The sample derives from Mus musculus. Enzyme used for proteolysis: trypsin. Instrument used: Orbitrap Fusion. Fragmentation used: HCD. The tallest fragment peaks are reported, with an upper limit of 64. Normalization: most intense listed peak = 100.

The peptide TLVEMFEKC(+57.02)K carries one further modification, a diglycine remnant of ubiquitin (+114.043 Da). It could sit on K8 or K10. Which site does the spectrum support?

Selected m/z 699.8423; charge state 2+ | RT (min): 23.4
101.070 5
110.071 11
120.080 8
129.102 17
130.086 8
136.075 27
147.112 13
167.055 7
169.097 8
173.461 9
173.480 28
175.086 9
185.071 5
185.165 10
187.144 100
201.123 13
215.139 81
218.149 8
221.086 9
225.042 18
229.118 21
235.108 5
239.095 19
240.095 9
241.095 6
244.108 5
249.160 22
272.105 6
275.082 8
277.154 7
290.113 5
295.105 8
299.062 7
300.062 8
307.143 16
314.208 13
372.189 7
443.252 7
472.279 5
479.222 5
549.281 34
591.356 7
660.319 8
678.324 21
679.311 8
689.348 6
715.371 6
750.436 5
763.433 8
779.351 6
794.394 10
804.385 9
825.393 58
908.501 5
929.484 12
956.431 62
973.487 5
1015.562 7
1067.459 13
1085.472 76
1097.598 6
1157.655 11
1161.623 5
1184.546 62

The modification is located at K8, i.e. TLVEMFEK(+114.04)C(+57.02)K. y1 at 147.112 and y2 at 307.143 will fit K8 but will not fit K10.

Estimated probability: 0.99
Annotation:
120.080 imm. F
129.102 y1-H2O
130.086 y1-NH3
147.112 y1
187.144 a2
201.123 VE-CO internal
215.139 b2
229.118 VE internal
290.113 y2-NH3
307.143 y2
314.208 b3
372.189 EK(+114.04) internal
443.252 b4
549.281 y3
660.319 y4-H2O
678.324 y4
825.393 y5
956.431 y6
1067.459 y7-H2O
1085.472 y7
1184.546 y8